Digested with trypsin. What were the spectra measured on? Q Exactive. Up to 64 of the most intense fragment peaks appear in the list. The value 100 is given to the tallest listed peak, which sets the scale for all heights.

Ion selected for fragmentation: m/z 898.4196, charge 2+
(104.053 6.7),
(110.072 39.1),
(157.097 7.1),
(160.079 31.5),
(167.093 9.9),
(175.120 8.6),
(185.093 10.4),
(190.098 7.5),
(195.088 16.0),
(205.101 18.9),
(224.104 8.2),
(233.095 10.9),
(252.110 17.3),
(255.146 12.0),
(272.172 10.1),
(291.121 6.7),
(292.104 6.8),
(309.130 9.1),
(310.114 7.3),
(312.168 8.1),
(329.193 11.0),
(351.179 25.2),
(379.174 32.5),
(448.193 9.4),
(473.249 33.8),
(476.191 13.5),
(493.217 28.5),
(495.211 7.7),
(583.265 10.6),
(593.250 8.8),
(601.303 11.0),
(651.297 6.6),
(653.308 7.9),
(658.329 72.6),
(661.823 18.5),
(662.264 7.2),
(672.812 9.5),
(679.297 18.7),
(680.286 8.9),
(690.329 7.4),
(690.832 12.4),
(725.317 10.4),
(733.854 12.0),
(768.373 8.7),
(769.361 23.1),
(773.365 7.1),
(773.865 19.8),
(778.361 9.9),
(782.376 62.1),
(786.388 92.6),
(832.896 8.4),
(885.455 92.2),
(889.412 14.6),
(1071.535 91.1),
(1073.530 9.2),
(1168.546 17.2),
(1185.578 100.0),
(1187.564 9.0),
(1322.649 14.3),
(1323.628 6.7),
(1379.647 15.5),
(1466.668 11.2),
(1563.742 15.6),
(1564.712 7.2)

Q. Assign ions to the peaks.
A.
175.120 → y1 +R
272.172 → y2 +P
329.193 → y3 +G
473.249 → y5 +GS
601.303 → y6 +Q
658.329 → y7 +G
786.388 → y8 +Q
885.455 → y9 +V
1071.535 → y10 +W
1185.578 → y11 +N
1322.649 → y12 +H
661.823 → y12(2+)
1379.647 → y13 +G
690.329 → y13(2+)
1466.668 → y14 +S
733.854 → y14(2+)
1563.742 → y15 +P
782.376 → y15(2+)
832.896 → y16(2+) +T
233.095 → b2 +MT
725.317 → b7
255.146 → y2-NH3
312.168 → y3-NH3
768.373 → y8-H2O
769.361 → y8-NH3
1168.546 → y11-NH3
653.308 → y12-NH3(2+)
773.365 → y15-H2O(2+)
773.865 → y15-NH3(2+)
593.250 → b6-H2O
205.101 → a2
889.412 → precursor-H2O(2+)
157.097 → internal-PS-CO
167.093 → internal-GH-CO
185.093 → internal-PS
195.088 → internal-GH
252.110 → internal-HN
309.130 → internal-GHN
379.174 → internal-PSGH
493.217 → internal-PSGHN
495.211 → internal-GHNW
679.297 → internal-PSGHNW
104.053 → imm. M
110.072 → imm. H
690.832 → y13(2+) 13C

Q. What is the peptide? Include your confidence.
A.
1. MTPSGHNWVQGQGSGPR (prob. 99%)

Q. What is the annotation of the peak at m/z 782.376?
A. At m/z 782.376: y15(2+), corresponding to the last 15 residues (PSGHNWVQGQGSGPR), charge 2+.

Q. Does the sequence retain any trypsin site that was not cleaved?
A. There are none.

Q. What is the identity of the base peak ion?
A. m/z 1185.578 represents y11, namely the last 11 residues (NWVQGQGSGPR), charge 1+.

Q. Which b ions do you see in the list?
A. b2 and b7.